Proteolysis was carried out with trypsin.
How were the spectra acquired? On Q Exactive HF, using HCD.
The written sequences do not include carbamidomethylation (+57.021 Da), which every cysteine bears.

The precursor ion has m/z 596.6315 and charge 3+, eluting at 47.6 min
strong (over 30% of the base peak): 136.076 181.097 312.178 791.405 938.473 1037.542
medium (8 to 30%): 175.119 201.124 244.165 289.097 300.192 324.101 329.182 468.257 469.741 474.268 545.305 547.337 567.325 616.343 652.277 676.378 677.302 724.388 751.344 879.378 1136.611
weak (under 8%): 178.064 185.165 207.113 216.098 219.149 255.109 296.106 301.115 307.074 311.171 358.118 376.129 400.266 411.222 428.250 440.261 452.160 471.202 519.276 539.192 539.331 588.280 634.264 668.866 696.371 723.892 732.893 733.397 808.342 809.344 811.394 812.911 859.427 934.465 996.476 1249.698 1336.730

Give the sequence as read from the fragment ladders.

The precursor's neutral mass is 1786.873 Da, given m/z 596.6315 and charge 3+.

y series, C-terminal residue first, counted from water plus a proton (19.018):
y2 244.165: +225.147 = tentatively K + P, order unknown
y3 400.266: +156.101 = R
y4 547.337: +147.071 = F
y5 676.378: +129.041 = E
y6 791.405: +115.027 = D
y7 938.473: +147.068 = F
y8 1037.542: +99.069 = V
y9 1136.611: +99.069 = V
y10 1249.698: +113.087 = L/I
y11 1336.730: +87.032 = S
Last y ion to MH+: 451.15 = a stretch of undetermined residues

The b ladder begins at 1.007 (a proton) and is read from the N-terminus:
b2 324.101: +323.094 = tentatively C(+57.02) + Y, order unknown
b3 452.160: +128.059 = Q
b4 539.192: +87.032 = S
b5 652.277: +113.085 = L/I
b6 751.344: +99.067 = V

What the steps support is <323.094>QSLVVFDEFR<225.147>; they leave the rest open. L = Leu or Ile.

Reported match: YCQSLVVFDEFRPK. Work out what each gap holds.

Gap 323.094 -> YC(+57.02) (323.094)
Gap 225.147 -> PK (225.148)
Peptide mass: 1786.871 Da (calculated).

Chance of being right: 99%
Fragment annotation: 136.076 -> imm. Y | 201.124 -> internal SL | 216.098 -> internal QS | 244.165 -> y_2 | 289.097 -> internal CQ | 296.106 -> a_2 | 300.192 -> internal SLV | 311.171 -> internal QSL-H2O | 324.101 -> b_2 | 329.182 -> internal QSL | 358.118 -> internal CQS-H2O | 376.129 -> internal CQS | 400.266 -> y_3 | 428.250 -> internal QSLV | 452.160 -> b_3 | 469.741 -> y_7^2 | 519.276 -> y_8^2 | 539.192 -> b_4 | 547.337 -> y_4 | 616.343 -> y_10-H2O^2 | 634.264 -> b_5-H2O | 652.277 -> b_5 | 668.866 -> y_11^2 | 676.378 -> y_5 | 723.892 -> y_12-H2O^2 | 724.388 -> y_12-NH3^2 | 732.893 -> y_12^2 | 733.397 -> y_12^2+i | 751.344 -> b_6 | 791.405 -> y_6 | 812.911 -> y_13^2 | 938.473 -> y_7 | 1037.542 -> y_8 | 1136.611 -> y_9 | 1249.698 -> y_10 | 1336.730 -> y_11
Looks chimeric with: DRPVVEDGQIVIRPMNYLAMSYDHR (5+, m/z 595.70): 175.119 -> y_1 | 312.178 -> y_2 | 468.257 -> b_4 | 567.325 -> b_5 | 677.302 -> y_5 | 696.371 -> b_6 | 808.342 -> y_6 | 811.394 -> b_7 | 879.378 -> y_7 | 996.476 -> b_9